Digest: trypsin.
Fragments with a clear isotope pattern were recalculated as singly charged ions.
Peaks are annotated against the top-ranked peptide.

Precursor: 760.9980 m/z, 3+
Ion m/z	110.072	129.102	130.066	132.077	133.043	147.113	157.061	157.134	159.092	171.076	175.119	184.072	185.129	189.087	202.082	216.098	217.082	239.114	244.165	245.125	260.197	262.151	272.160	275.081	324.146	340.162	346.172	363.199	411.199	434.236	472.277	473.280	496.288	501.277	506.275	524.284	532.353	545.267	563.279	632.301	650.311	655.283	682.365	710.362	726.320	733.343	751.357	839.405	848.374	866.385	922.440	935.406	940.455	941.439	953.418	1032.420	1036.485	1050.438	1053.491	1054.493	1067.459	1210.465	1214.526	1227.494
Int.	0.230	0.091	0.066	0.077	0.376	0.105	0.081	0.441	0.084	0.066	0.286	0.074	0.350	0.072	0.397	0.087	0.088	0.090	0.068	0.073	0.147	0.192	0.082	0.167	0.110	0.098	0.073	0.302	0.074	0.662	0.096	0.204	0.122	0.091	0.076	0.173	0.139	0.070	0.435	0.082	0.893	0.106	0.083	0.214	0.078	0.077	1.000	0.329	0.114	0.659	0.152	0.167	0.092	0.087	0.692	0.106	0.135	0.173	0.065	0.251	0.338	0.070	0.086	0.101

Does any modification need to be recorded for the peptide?
Yes. Modification list: carbamidomethylation on C10.

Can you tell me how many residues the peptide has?
20 residues in total.

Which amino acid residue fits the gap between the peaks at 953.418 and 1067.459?
The gap comes to 114.041. The residue that fits is asparagine (N), residue mass 114.043.

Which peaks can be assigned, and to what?
110.07 imm. H | 133.04 imm. C(cam) | 157.13 a2+ | 159.09 imm. W | 171.08 TS-H2O internal | 175.12 y1+ | 184.07 NS-H2O internal | 185.13 b2+ | 189.09 TS internal | 202.08 NS internal | 216.10 TN internal | 217.08 DT internal | 239.11 TH internal | 245.13 y2-NH3+ | 262.15 y2+ | 275.08 NC[Carbamidomethyl] internal | 324.15 HW internal | 340.16 TTH internal | 346.17 y3-NH3+ | 363.20 y3+ | 411.20 b7-H2O++ | 434.24 y4+ | 496.29 a5+ | 506.28 b5-H2O+ | 524.28 b5+ | 545.27 y5-H2O+ | 563.28 y5+ | 632.30 y6-H2O+ | 650.31 y6+ | 682.37 a6+ | 710.36 b6+ | 733.34 y7-H2O+ | 751.36 y7+ | 839.41 b7+ | 848.37 y8-H2O+ | 866.39 y8+ | 922.44 b8-H2O+ | 935.41 y9-H2O+ | 940.46 b8+ | 953.42 y9+ | 1036.49 b9-H2O+ | 1050.44 y10-NH3+ | 1054.49 b9+ | 1067.46 y10+ | 1210.47 y11-NH3+ | 1214.53 b10+ | 1227.49 y11+

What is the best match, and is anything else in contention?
{"LATTHWETNC[Carbamidomethyl]NSDTSEATSR": "99%"}

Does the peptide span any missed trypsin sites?
Count: 0.